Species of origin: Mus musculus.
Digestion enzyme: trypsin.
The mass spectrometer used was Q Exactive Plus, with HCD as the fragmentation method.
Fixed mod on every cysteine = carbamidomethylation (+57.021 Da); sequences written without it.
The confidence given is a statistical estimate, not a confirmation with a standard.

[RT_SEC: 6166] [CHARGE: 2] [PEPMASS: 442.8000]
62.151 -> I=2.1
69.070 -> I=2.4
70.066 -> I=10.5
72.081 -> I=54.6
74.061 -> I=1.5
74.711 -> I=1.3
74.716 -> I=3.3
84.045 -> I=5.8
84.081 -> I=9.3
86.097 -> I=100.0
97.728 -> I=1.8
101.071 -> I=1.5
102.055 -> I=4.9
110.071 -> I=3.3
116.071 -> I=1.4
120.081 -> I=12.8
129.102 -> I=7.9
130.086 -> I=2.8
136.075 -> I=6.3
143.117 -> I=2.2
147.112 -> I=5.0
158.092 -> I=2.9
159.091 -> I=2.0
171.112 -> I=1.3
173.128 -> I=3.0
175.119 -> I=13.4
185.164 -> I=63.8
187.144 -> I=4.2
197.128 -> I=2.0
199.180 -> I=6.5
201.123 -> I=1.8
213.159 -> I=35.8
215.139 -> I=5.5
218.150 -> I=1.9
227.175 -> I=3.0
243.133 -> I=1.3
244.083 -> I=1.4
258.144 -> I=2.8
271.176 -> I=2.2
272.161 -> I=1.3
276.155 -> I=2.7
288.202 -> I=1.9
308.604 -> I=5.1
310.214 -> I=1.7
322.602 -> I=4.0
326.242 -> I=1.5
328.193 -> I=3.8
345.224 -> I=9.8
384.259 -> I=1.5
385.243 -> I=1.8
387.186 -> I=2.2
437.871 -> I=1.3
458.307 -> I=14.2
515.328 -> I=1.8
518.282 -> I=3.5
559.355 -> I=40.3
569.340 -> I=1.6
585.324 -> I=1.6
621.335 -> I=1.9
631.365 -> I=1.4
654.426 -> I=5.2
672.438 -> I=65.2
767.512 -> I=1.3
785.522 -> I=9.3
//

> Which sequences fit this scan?
VLLTLGIR - confident

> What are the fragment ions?
imm. V at 72.08, imm. T at 74.06, imm. L/I at 86.10, int. LG-CO at 143.12, y1-NH3 at 158.09, int. LG at 171.11, y1 at 175.12, a2 at 185.16, int. LT-CO at 187.14, int. LT-H2O at 197.13, int. LL-CO at 199.18, b2 at 213.16, int. LT at 215.14, int. LL at 227.18, y2-NH3 at 271.18, int. TLG at 272.16, y2 at 288.20, b3 at 326.24, y3 at 345.22, y7-H2O^2+ at 384.26, int. LTLG at 385.24, y4 at 458.31, y5 at 559.36, y6-H2O at 654.43, y6 at 672.44, y7-H2O at 767.51, y7 at 785.52

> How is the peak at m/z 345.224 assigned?
m/z 345.224 is labelled y3, which refers to the last 3 residues (GIR), charge 1+.

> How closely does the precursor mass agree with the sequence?
Theoretical m/z 442.8000; mass error 0.0 ppm.

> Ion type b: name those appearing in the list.
b2 and b3.